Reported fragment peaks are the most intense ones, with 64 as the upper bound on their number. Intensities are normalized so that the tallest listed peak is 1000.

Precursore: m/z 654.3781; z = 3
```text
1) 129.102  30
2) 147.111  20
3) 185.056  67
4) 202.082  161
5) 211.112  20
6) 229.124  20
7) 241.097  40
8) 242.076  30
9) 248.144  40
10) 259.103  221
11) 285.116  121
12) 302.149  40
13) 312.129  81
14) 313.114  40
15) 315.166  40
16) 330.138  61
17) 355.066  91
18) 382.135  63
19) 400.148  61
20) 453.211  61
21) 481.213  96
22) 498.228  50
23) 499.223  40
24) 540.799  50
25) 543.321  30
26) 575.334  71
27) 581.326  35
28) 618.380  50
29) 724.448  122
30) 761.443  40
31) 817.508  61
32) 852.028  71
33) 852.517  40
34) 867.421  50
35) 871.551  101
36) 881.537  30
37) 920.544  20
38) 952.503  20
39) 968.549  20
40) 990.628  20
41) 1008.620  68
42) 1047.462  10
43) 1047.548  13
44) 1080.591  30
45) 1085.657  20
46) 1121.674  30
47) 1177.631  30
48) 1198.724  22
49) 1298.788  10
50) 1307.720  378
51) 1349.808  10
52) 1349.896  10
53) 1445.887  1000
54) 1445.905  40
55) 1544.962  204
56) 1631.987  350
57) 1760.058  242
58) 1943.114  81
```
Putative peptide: SNGASVPLNIHPSKVVITK, 0.75; SNGASVPINIHPSKVVITK, 0.20
Observed mass: 1960.112 Da
Identified fragments, taking the likeliest candidate:
y1	147.11
y8	871.55
y9	1008.62
y11^2	618.38
y13	1445.89
y14	1544.96
y15	1631.99
y16^2	852.03
y17	1760.06
b2	202.08
b3	259.10
b4	330.14
y1-H2O	129.10
y9-H2O	990.63
b2-NH3	185.06
b3-H2O	241.10
b3-NH3	242.08
b4-H2O	312.13
b4-NH3	313.11
b5-NH3	400.15
b6-H2O	498.23
b6-NH3	499.22
a4	302.15
int GASV	315.17
int PLNIH	575.33

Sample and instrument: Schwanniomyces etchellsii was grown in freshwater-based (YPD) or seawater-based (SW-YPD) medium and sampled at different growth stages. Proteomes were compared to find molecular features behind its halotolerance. Experimental condition: organism: Schwanniomyces etchellsii; strain: CECT 11406; material: yeast cells. Digestion enzyme: trypsin. Instrument used: TripleTOF 6600+.